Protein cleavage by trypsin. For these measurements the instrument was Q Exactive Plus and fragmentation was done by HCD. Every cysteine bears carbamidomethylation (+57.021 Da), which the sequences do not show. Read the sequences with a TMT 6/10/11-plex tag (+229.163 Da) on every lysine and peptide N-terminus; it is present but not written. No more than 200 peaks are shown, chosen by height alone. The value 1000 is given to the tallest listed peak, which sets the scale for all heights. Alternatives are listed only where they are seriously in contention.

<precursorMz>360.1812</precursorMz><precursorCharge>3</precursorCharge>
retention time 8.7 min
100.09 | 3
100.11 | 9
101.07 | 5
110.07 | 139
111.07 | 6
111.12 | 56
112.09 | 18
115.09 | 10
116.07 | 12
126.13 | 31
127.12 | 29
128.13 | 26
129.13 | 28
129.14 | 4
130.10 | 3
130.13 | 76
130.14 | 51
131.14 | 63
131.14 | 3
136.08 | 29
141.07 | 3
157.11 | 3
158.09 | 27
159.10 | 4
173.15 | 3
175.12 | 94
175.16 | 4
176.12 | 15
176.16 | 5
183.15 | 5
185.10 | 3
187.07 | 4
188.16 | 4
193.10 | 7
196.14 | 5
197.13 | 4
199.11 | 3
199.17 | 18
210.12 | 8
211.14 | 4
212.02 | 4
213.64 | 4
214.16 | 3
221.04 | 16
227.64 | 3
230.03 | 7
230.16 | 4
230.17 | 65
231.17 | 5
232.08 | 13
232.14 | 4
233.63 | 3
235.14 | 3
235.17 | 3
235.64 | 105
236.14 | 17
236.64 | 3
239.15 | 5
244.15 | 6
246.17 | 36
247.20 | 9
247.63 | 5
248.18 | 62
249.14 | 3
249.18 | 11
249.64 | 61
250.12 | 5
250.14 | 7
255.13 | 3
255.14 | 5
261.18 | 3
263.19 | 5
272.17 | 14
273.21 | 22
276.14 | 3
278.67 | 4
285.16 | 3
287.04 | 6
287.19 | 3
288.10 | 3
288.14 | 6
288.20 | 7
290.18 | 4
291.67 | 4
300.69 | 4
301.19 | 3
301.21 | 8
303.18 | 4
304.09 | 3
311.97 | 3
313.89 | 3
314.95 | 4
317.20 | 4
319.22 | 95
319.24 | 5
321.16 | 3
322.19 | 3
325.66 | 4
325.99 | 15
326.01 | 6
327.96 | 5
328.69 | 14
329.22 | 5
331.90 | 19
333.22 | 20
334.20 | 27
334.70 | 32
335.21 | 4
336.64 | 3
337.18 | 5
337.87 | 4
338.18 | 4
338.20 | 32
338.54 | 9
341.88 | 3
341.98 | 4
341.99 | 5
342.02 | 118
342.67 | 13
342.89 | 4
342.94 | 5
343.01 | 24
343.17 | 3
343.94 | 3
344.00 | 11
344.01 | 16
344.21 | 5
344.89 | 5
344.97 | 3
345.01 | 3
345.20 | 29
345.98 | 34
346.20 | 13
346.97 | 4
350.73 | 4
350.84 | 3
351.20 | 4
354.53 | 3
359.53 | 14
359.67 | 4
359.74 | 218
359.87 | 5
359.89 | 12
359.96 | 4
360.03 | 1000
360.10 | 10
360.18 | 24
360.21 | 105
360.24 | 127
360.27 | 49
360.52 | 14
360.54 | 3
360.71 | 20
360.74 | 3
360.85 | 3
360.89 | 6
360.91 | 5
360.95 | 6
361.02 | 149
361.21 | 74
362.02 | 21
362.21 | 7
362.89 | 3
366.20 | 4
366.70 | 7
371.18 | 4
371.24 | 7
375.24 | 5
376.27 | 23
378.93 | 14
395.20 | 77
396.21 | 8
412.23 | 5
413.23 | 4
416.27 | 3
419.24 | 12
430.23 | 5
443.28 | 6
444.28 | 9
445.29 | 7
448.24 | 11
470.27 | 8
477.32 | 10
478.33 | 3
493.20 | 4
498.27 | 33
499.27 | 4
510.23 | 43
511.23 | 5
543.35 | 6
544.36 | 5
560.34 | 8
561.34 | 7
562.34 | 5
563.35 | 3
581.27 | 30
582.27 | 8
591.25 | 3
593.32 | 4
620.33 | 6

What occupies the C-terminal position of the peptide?
Arginine, i.e. R.

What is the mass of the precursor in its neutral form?
1077.522 Da, i.e. (m/z − 1.00728) × 3.

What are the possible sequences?
MHADGYR (prob. 0.95)

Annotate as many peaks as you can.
{"110.07": "immonium H", "111.07": "immonium H iso1", "112.09": "immonium R-NH3", "126.13": "reporter", "127.12": "reporter", "128.13": "reporter", "129.13": "reporter", "129.14": "reporter", "130.13": "reporter", "130.14": "reporter", "131.14": "reporter", "131.14": "reporter", "136.08": "immonium Y", "157.11": "y1-H2O", "158.09": "y1-NH3", "159.10": "y1-NH3 iso1", "175.12": "y1", "176.12": "y1 iso1", "230.17": "cleaved tag", "231.17": "cleaved tag iso1", "249.64": "b2²⁺", "250.14": "b2²⁺ iso1", "285.16": "b3²⁺", "321.16": "y2-NH3", "333.22": "a1", "342.67": "b4²⁺", "360.18": "precursor³⁺", "371.18": "b5²⁺", "395.20": "y3", "396.21": "y3 iso1", "470.27": "a2", "493.20": "y4-NH3", "498.27": "b2", "499.27": "b2 iso1", "510.23": "y4", "511.23": "y4 iso1", "581.27": "y5", "582.27": "y5 iso1"}